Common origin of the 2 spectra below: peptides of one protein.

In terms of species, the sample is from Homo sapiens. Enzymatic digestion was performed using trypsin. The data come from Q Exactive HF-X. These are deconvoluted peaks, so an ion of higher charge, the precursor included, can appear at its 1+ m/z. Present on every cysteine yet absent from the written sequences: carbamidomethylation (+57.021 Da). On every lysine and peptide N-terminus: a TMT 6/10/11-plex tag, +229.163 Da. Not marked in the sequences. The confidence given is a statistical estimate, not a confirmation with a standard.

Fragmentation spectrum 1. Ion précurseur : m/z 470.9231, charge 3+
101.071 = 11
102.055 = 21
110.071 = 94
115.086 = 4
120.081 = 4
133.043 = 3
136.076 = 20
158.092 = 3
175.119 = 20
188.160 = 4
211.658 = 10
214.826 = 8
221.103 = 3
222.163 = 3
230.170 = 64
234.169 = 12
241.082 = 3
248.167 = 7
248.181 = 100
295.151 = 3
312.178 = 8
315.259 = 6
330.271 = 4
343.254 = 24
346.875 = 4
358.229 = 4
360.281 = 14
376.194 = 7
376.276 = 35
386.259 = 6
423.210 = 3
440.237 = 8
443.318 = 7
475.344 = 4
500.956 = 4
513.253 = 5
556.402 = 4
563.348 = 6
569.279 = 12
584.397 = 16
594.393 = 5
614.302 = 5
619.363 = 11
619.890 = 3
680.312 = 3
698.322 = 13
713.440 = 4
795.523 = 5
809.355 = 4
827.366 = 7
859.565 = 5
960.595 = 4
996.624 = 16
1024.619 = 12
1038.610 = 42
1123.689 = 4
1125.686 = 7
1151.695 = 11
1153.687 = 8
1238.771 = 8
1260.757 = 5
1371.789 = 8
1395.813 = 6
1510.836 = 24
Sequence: LQLEEEQHR
P(correct): 99%
Assignments:
m/z 101.071: imm(Q)
m/z 102.055: imm(E)
m/z 110.071: imm(H)
m/z 158.092: y1-17
m/z 175.119: y1
m/z 230.170: intact tag
m/z 295.151: y2-17
m/z 312.178: y2
m/z 315.259: a1
m/z 343.254: b1
m/z 423.210: y3-17
m/z 440.237: y3
m/z 443.318: a2
m/z 556.402: a3
m/z 569.279: y4
m/z 584.397: b3
m/z 680.312: y5-18
m/z 698.322: y5
m/z 713.440: b4
m/z 809.355: y6-18
m/z 827.366: y6

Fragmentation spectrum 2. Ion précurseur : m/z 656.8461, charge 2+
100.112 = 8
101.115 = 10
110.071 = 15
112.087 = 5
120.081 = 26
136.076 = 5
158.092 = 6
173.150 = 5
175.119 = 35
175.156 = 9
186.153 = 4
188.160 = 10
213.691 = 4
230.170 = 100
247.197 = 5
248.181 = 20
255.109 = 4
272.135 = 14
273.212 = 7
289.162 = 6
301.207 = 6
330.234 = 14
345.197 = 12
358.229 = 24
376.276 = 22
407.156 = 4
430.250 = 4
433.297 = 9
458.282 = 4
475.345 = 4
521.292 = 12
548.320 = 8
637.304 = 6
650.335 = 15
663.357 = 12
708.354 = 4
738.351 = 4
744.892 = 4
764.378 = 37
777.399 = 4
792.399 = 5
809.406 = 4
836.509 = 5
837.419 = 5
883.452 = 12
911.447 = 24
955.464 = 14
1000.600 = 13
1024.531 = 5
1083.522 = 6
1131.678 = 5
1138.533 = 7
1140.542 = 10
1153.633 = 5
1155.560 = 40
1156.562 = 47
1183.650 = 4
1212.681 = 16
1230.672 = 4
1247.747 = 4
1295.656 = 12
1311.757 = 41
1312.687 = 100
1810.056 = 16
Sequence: QYENFINR
P(correct): 99%
Assignments:
m/z 112.087: imm(R-17)
m/z 120.081: imm(F)
m/z 136.076: imm(Y)
m/z 158.092: y1-17
m/z 175.119: y1
m/z 230.170: intact tag
m/z 272.135: y2-17
m/z 289.162: y2
m/z 330.234: a1
m/z 358.229: b1
m/z 407.156: YEN internal
m/z 521.292: b2
m/z 650.335: b3
m/z 663.357: y5
m/z 764.378: b4
m/z 792.399: y6
m/z 883.452: a5
m/z 911.447: b5
m/z 955.464: y7
m/z 1024.531: b6
m/z 1312.687: p

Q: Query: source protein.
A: Periplakin (PPL, O60437).